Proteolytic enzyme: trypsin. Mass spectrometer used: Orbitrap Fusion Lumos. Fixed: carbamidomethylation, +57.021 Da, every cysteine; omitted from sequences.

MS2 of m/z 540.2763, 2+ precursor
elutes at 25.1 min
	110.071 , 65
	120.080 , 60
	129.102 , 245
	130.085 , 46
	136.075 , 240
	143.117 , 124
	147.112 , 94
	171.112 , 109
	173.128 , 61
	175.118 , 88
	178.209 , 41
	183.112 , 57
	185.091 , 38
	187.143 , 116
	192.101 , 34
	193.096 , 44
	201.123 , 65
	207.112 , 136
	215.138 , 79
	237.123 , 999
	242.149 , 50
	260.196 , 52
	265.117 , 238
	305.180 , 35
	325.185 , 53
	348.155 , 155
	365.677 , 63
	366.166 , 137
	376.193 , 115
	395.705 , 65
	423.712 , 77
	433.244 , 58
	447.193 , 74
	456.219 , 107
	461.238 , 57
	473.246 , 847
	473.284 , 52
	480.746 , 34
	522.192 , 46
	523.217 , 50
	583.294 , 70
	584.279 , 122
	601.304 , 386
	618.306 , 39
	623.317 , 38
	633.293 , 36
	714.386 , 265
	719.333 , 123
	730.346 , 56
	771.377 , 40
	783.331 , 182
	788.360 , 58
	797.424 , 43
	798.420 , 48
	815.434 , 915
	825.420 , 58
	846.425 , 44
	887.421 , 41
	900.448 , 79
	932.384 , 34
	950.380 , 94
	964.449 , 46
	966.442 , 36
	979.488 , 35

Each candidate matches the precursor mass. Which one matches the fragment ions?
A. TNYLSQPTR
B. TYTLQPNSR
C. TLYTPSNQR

TYTLQPNSR, option B. The b and y ion matches total 1 for A, 8 for B and 3 for C.

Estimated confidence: almost certain
Identified fragments:
815.434,y7
473.246,y4
601.304,y5
714.386,y6
136.075,Imm-Y
265.117,b2
348.155,b3-H2O
366.166,b3
584.279,y5-NH3
187.143,internal TL-CO
376.193,y3
456.219,y4-NH3
175.118,y1
215.138,internal TL
583.294,y5-H2O
461.238,b4-H2O
242.149,internal LQ
797.424,y7-H2O
887.421,b8-H2O
480.746,y8-H2O++